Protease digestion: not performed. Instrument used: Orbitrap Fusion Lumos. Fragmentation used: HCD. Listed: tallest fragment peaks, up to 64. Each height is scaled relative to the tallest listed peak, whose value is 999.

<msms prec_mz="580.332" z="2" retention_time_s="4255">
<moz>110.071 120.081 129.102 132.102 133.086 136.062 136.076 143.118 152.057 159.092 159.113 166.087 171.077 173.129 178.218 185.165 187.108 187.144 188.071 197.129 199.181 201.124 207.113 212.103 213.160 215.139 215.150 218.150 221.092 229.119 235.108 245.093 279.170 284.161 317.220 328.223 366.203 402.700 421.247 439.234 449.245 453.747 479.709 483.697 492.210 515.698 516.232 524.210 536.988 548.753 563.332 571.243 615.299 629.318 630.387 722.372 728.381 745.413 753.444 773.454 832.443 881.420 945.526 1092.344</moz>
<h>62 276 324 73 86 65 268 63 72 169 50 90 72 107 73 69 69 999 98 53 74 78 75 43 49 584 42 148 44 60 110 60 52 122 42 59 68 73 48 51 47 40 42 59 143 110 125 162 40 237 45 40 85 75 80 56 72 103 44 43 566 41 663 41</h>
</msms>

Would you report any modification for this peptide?
No, none.

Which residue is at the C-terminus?
Alanine, written A.

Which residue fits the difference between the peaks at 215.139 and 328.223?
Peak-to-peak difference 113.084; matches leucine or isoleucine (L/I), residue mass 113.084.

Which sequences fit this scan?
* TLISDIEAVKA - secure, 99%

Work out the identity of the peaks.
{"187.144": "a2", "945.526": "y9", "215.139": "b2", "832.443": "y8", "218.150": "y2", "745.413": "y7", "630.387": "y6", "201.124": "y2-NH3", "728.381": "y7-NH3", "229.119": "internal DI", "328.223": "b3", "197.129": "b2-H2O", "317.220": "y3"}

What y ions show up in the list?
y2, y3, y6, y7, y8 and y9.

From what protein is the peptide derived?
Tetraspanin-14 (TSPAN14, Q8NG11), residues 256 to 266.

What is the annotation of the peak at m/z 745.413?
m/z 745.413 corresponds to y7, i.e. the last 7 residues (DIEAVKA), charge 1+.